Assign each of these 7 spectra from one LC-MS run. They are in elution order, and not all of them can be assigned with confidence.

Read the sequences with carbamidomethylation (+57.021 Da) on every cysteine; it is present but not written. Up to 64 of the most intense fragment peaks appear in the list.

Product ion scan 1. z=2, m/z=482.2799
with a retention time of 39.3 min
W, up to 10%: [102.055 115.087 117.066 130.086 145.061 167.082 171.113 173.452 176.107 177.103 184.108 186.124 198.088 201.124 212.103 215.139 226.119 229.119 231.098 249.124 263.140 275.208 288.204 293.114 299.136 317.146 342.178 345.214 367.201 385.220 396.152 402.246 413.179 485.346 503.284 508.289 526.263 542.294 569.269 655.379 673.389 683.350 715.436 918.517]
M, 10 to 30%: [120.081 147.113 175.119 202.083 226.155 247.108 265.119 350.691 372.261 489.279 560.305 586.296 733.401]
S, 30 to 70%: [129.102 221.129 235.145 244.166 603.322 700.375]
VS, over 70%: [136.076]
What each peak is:
y1+	147.113
y2+	275.208
y3+	372.261
y4+	485.346
y6+	715.436
b2+	249.124
y1-H2O+	129.102
y1-NH3+	130.086
a2+	221.129
immonium E	102.055
immonium F	120.081
Candidate sequences:
* TFTEIPKK	0.95
Monoisotopic mass: 962.5437 Da
Bond coverage: 5 of 7
Protein: Uncharacterized protein (HMPREF0397_0347, D5RAW2)
Location: 185-192
Taxon: Fusobacterium nucleatum
Likely co-fragmented peptide: VYPNSNLR/2 at m/z 481.76, with y1+ 175.119, b2+ 263.140, y2+ 288.204, y3+ 402.246, y4+ 489.279, y5+ 603.322, y6+ 700.375

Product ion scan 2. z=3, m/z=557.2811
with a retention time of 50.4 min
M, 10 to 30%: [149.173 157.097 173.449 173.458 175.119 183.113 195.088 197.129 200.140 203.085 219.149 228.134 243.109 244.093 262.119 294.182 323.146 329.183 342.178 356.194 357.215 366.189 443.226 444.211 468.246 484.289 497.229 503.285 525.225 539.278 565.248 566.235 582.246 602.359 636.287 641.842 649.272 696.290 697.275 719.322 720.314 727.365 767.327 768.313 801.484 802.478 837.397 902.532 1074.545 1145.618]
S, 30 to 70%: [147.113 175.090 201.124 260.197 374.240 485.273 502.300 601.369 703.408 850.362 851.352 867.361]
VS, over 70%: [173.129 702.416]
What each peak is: none made
Candidate sequences: none found

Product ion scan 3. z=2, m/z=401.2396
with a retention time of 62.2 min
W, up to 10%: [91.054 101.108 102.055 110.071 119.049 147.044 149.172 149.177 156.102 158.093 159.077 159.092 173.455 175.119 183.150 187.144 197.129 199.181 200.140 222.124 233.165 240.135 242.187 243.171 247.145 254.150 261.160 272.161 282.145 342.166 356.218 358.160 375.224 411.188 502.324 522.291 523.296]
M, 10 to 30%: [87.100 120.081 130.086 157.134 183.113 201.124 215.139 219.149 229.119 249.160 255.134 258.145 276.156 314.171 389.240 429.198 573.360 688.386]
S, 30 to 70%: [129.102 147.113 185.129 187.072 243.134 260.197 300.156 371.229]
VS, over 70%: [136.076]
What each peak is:
y1+	147.113
y2+	260.197
y4+	502.324
y6+	688.386
b2+	185.129
b3+	300.156
b4+	429.198
y1-H2O+	129.102
y1-NH3+	130.086
y2-H2O+	242.187
y2-NH3+	243.171
b3-H2O+	282.145
b4-H2O+	411.188
a2+	157.134
a3+	272.161
ELI internal	356.218
DEL internal	358.160
immonium K	101.108
immonium E	102.055
Candidate sequences:
* IADELIK	0.70
* ALDEILK	0.05

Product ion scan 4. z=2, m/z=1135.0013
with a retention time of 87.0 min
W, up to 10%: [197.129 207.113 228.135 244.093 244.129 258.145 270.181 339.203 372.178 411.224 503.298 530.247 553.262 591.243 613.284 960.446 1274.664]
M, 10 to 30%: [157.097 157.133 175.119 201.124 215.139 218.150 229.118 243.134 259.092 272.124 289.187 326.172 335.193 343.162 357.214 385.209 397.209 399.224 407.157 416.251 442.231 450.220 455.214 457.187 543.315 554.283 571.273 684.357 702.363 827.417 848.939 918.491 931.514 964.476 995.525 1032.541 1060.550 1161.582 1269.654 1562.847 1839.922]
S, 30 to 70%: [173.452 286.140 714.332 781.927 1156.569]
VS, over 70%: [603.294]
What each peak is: none made
Candidate sequences: not identified

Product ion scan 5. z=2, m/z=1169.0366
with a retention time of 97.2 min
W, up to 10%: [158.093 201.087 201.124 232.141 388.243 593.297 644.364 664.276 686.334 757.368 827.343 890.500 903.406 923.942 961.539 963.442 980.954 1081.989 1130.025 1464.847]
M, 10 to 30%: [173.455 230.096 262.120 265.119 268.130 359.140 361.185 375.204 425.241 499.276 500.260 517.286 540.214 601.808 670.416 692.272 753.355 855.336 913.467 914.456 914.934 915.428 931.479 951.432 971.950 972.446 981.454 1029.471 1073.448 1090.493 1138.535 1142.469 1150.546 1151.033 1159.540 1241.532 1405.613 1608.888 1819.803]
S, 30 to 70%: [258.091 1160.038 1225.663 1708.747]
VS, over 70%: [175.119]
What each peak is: none made
Candidate sequences: unassigned

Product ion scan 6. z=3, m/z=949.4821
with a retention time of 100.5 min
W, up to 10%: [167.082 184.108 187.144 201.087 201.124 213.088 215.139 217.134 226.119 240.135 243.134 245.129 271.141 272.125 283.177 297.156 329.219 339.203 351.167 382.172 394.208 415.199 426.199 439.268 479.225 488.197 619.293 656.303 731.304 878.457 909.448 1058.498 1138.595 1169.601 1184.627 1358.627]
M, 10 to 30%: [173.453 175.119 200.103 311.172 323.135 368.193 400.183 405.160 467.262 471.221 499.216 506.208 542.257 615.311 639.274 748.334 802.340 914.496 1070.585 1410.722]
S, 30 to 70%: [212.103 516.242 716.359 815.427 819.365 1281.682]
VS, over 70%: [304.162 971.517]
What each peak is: none made
Candidate sequences: unassigned
Seems to contain ions of: AGAAEAANYPFCTIEPNVGVVTVPDER/3 at m/z 949.79, with y1+ 175.119, b3+ 200.103, b4+ 271.141, y2+ 304.162, b5+ 400.183, b6+ 471.221, y4+ 516.242, b7+ 542.257, y5+ 615.311, b8+ 656.303, y6+ 716.359, y7+ 815.427, b9+ 819.365, y8+ 914.496, y9+ 971.517, y10+ 1070.585, y11+ 1184.627, y12+ 1281.682, y13+ 1410.722

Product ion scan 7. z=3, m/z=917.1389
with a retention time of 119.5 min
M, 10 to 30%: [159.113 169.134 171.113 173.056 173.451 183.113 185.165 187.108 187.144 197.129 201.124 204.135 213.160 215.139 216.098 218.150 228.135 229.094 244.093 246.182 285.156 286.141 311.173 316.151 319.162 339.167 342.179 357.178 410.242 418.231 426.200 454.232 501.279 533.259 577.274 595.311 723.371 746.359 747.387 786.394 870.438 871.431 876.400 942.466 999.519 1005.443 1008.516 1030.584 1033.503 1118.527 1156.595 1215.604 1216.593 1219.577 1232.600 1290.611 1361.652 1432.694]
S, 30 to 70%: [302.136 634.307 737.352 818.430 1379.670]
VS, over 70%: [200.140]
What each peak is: none made
Candidate sequences: unassigned

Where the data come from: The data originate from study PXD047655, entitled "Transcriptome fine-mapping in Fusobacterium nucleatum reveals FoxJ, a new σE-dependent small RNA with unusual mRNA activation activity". Sample origin: Fusobacterium nucleatum subsp. nucleatum ATCC 23726. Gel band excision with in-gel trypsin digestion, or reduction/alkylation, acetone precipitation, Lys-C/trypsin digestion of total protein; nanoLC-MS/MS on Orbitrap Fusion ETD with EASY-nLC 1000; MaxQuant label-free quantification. Recorded for this sample: strain: ATCC 23726; material: cells; genome: NZ_CP028109.1. The proteins were cleaved with trypsin. The peptide ions were fragmented by HCD; the mass spectrometer was Orbitrap Fusion.